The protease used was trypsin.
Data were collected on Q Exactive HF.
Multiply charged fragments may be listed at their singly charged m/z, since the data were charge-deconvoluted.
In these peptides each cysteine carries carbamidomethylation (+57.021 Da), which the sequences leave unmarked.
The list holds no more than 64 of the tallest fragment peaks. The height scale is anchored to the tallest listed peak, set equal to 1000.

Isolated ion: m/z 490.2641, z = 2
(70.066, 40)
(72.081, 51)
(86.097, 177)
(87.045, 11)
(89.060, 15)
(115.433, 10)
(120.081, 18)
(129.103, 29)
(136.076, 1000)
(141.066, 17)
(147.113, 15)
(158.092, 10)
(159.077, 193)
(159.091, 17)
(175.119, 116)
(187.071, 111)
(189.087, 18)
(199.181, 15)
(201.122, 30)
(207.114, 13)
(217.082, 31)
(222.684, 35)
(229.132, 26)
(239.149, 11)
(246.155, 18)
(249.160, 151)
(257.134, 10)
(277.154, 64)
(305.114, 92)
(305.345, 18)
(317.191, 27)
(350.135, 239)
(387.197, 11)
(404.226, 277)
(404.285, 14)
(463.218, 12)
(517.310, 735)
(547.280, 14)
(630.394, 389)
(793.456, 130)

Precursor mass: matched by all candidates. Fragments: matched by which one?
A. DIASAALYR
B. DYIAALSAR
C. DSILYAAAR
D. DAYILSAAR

Candidate D, DAYILSAAR.

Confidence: 0.99
Assignments: y(1) (175.119); y(2) (246.155); y(3) (317.191); y(4) (404.226); y(5) (517.310); y(6) (630.394); y(7) (793.456); b(2) (187.071); b(3) (350.135); b(4) (463.218); y(1)-NH3 (158.092); y(2)-NH3 (229.132); y(4)-NH3 (387.197); a(2) (159.077); internal LS (201.122); internal YI-CO (249.160); internal YI (277.154); imm L/I (86.097); imm Y (136.076)